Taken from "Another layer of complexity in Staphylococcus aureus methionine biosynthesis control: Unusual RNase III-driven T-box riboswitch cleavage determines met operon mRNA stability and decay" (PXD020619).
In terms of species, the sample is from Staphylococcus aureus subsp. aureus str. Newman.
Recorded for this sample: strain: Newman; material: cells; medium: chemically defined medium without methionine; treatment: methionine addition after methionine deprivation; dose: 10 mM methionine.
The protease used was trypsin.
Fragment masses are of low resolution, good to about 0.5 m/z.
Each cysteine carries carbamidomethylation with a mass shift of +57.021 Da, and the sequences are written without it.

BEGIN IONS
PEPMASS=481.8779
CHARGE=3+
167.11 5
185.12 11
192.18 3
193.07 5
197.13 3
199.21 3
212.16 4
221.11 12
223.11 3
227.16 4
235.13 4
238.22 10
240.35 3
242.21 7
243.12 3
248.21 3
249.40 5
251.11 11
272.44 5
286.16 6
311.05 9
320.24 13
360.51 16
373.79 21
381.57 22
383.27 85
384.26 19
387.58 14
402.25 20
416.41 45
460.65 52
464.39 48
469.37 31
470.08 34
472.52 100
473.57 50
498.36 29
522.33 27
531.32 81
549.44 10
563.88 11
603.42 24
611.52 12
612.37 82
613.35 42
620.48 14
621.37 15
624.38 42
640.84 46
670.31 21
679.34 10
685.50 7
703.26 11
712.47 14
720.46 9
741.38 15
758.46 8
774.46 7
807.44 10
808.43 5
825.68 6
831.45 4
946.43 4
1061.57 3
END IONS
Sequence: YGPHTM(ox)AGDDPTR(+10) 98%
Modifications: oxidation on M6 and a heavy SILAC label on R13; Monoisotopic mass: 1442.6124 Da; Intensity explained: 50%; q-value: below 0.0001; Organism: Staphylococcus aureus; Neutral mass: 1442.612 Da
Marked peaks:
m/z 167.11: y1-H2O+
m/z 185.12: y1+
m/z 192.18: y3++
m/z 193.07: a2+
m/z 221.11: b2+
m/z 286.16: y2+
m/z 383.27: y3+
m/z 384.26: y3+ isotope
m/z 387.58: b7++
m/z 416.41: b8++
m/z 498.36: y4+
m/z 522.33: b10-H2O++
m/z 531.32: b10++
m/z 563.88: y10++
m/z 603.42: y11-H2O++
m/z 612.37: y11++
m/z 613.35: y5+
m/z 621.37: b12-H2O++
m/z 640.84: y12++
m/z 670.31: y6+
m/z 703.26: b6+
m/z 741.38: y7+
m/z 774.46: b7+
m/z 831.45: b8+
m/z 946.43: b9+
m/z 1061.57: b10+